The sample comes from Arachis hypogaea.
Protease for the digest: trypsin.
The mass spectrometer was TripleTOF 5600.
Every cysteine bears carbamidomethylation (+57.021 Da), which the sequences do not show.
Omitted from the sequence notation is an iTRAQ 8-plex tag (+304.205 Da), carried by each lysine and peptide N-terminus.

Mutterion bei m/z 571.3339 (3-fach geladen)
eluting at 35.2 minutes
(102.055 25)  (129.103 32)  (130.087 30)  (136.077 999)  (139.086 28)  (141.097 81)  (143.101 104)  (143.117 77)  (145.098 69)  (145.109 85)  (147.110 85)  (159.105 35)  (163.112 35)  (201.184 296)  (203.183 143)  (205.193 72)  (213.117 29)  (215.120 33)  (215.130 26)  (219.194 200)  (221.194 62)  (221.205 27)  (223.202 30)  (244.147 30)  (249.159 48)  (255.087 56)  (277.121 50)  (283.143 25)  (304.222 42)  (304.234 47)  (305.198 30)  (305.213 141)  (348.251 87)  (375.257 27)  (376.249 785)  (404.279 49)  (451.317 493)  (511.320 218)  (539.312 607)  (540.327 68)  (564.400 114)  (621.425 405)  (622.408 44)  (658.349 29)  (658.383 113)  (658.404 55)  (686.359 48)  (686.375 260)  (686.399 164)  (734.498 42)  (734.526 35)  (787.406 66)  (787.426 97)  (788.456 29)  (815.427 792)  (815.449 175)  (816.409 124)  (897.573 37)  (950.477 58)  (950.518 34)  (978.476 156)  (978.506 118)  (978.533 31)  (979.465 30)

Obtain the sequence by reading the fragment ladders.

Neutral precursor mass: 1710.980 Da, from m/z 571.3339 at charge 3+.

Beginning at water plus a proton (19.018), read the y ions from the C-terminus:
y1 451.317: +432.299 = K(+304.21)
y2 564.400: +113.083 = L/I
y3 621.425: +57.025 = G
y4 734.498: +113.073 = L/I
y5 897.573: +163.075 = Y
Intact peptide (MH+) less the final y ion: 814.41 = an open gap

b ions, from the N-terminus, starting at a proton (1.007):
b1 376.249: +375.242 = A with the terminal +304.21
b2 539.312: +163.063 = Y
b3 686.375: +147.063 = F
b4 815.427: +129.052 = E
b5 978.476: +163.049 = Y

The match is AYFEYLGLK (calculated mass 1710.981 Da). The ladders do not distinguish L from I.

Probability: 99%
Ion assignments: 451.317 (y1) | 564.400 (y2) | 621.425 (y3) | 734.498 (y4) | 897.573 (y5) | 376.249 (b1) | 539.312 (b2) | 686.375 (b3) | 815.427 (b4) | 978.476 (b5) | 348.251 (a1) | 511.320 (a2) | 658.383 (a3) | 787.426 (a4) | 102.055 (E immonium) | 136.077 (Y immonium) | 305.213 (intact tag)